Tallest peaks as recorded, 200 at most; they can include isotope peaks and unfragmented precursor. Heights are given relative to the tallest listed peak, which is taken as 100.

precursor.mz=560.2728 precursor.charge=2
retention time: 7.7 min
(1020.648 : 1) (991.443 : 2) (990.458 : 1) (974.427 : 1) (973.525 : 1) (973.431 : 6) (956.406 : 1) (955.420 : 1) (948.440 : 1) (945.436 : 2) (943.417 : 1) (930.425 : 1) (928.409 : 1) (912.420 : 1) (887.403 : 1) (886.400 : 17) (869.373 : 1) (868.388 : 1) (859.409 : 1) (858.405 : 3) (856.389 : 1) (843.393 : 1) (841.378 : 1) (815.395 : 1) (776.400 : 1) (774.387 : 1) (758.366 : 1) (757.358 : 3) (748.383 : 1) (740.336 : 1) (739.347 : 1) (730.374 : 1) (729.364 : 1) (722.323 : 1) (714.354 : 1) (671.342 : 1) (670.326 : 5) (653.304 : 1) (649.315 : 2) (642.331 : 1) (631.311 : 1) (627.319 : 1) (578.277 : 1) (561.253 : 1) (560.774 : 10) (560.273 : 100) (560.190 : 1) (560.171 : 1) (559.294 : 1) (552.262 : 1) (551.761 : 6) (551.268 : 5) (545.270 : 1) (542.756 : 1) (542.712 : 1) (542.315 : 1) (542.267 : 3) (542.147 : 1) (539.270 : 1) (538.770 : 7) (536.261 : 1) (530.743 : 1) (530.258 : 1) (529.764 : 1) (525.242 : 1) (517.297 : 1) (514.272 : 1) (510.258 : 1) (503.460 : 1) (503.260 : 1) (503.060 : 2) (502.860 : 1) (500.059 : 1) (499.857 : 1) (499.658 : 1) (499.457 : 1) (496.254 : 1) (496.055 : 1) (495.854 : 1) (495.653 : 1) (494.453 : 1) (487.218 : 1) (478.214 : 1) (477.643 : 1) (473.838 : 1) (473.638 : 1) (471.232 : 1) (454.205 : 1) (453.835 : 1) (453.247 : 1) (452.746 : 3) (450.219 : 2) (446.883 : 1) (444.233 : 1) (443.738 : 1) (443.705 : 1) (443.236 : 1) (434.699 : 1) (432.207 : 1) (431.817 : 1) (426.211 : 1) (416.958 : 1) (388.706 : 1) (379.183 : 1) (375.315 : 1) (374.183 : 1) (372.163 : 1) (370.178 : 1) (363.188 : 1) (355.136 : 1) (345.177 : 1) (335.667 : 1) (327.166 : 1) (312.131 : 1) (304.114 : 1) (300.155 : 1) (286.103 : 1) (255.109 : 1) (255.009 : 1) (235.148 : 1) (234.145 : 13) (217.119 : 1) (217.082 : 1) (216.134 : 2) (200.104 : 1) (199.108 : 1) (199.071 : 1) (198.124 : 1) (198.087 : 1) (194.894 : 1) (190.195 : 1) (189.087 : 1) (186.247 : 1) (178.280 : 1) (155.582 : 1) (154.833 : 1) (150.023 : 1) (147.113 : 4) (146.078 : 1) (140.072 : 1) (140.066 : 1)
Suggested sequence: (+43.01)-GDRVAQSESK 90%
Calculated mass: 1118.5316 Da | From protein: Centrosomal protein of 170 kDa (CEP170, Q5SW79) | Protein positions: 799-808 | Residues the ladder does not order: none
Assigned peaks: 147.113 y1 +K, 234.145 y2 +S, 363.188 y3 +E, 450.219 y4 +S, 578.277 y5 +Q, 649.315 y6 +A, 748.383 y7 +V, 452.746 y8++ +R, 510.258 y9++ +D, 372.163 b3 +(+43.01)-GDR, 471.232 b4 +V, 542.267 b5 +A, 670.326 b6 +Q, 335.667 b6++, 757.358 b7 +S, 379.183 b7++, 886.400 b8 +E, 443.705 b8++, 973.431 b9 +S, 487.218 b9++, 216.134 y2-H2O, 217.119 y2-NH3, 345.177 y3-H2O, 432.207 y4-H2O, 444.233 y8-NH3++, 355.136 b3-NH3, 454.205 b4-NH3, 525.242 b5-NH3, 653.304 b6-NH3, 739.347 b7-H2O, 740.336 b7-NH3, 370.178 b7-H2O++, 868.388 b8-H2O, 869.373 b8-NH3, 434.699 b8-H2O++, 955.420 b9-H2O, 956.406 b9-NH3, 478.214 b9-H2O++, 443.236 a4, 514.272 a5, 642.331 a6, 729.364 a7, 858.405 a8, 945.436 a9, 551.268 precursor-H2O++, 551.761 precursor-NH3++, 560.273 precursor++, 189.087 internal SE-CO, 199.071 internal SE-H2O, 200.104 internal AQ, 217.082 internal SE, 286.103 internal SES-H2O, 304.114 internal SES, 235.148 y2 isotope, 453.247 y8++ isotope, 552.262 precursor-NH3++ isotope, 560.774 precursor++ isotope, 730.374 a7 isotope, 758.366 b7 isotope, 859.409 a8 isotope, 887.403 b8 isotope, 974.427 b9 isotope

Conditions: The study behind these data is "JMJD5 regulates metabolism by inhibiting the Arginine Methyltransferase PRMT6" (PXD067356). Organisms in this study: Homo sapiens and Mus musculus. Sample details: genotype: JMJD5 catalytically dead mutant. Proteolysis: trypsin. Spectra were recorded on Orbitrap Fusion Lumos using HCD fragmentation.